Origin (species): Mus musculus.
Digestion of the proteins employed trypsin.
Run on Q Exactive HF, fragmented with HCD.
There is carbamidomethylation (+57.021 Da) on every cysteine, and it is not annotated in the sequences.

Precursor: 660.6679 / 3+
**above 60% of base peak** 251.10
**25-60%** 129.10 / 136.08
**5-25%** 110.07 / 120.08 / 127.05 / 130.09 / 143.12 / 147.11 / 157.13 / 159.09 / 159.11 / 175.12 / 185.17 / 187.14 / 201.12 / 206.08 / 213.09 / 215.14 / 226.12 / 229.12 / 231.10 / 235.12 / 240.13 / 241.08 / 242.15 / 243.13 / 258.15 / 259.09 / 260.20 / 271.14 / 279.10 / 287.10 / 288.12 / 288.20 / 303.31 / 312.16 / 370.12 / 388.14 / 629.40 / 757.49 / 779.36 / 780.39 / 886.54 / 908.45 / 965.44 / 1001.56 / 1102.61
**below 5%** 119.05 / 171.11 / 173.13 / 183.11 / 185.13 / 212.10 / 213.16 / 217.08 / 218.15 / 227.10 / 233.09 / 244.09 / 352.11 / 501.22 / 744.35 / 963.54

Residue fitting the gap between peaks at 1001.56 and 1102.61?
Delta = 101.05; match: threonine (T) (residue mass 101.05).

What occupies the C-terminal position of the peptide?
Lysine, i.e. K.

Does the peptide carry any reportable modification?
None.

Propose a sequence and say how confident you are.
  DYIEEEVTDEKGNVVLK | secure

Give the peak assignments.
| m/z | ion |
|---|---|
| 147.11 | y1 |
| 260.20 | y2 |
| 629.40 | y6 |
| 757.49 | y7 |
| 886.54 | y8 |
| 1001.56 | y9 |
| 1102.61 | y10 |
| 279.10 | b2 |
| 129.10 | y1-18 |
| 130.09 | y1-17 |
| 251.10 | a2 |
| 271.14 | int. GNV |
| 370.12 | int. EEE-18 |
| 388.14 | int. EEE |
| 501.22 | int. IEEE |
| 136.08 | imm. Y |

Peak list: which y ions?
y1, y2, y6, y7, y8, y9 and y10.

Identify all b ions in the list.
b2.